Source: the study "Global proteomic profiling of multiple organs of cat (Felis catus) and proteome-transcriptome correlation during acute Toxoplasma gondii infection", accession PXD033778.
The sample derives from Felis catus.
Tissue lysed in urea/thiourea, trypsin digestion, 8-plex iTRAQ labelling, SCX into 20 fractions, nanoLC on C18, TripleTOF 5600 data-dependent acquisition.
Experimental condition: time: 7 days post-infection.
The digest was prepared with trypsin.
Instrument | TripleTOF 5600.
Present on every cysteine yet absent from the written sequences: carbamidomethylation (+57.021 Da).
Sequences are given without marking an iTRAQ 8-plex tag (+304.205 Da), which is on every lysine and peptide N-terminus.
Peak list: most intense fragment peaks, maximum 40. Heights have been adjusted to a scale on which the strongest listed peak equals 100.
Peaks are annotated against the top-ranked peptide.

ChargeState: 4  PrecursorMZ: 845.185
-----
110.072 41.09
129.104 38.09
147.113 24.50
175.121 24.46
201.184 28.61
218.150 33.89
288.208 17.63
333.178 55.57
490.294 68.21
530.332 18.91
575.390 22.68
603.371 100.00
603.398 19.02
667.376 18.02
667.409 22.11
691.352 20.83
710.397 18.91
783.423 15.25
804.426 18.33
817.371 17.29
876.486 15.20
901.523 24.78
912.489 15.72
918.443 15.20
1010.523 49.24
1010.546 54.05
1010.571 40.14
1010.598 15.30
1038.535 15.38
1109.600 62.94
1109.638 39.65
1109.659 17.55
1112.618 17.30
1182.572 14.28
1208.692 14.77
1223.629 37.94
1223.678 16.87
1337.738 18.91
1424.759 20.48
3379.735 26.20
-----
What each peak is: 175.121 -> y1 +R | 288.208 -> y2 +L | 530.332 -> y4 +EI | 667.376 -> y5 +H | 1010.546 -> y8 +NTQ | 1109.600 -> y9 +V | 1208.692 -> y10 +V | 1424.759 -> y12 +DT | 490.294 -> b3 +GAG | 603.371 -> b4 +I | 1223.629 -> b10 | 783.423 -> b13++ +ITQ | 710.397 -> b12-H2O++ | 110.072 -> immonium H
Best candidate: GAGIP(+15.99)GQHGQITQQEMDTVVNTQHEILR
Match probability: 85%
Next best: other (15%)
Modified residues: oxidation on P5 | Chemical formula: C135[13C]7H233N44[15N]O48S | Theoretical neutral mass: 3376.7101 Da | Explained intensity: 44% | Backbone bonds with an ion: 12 of 27 | Protein match: L-type lectin-like domain-containing protein (LMAN1, A0ABI7XWC2) | Residues: 382-409 | Protein's organism: Felis catus | Neutral mass: 3376.711 Da | Residues the ladder does not order: G1-G3, P5-Q10, I11-Q13, Q14-M16, D17-T18, N21-Q23, E25-I26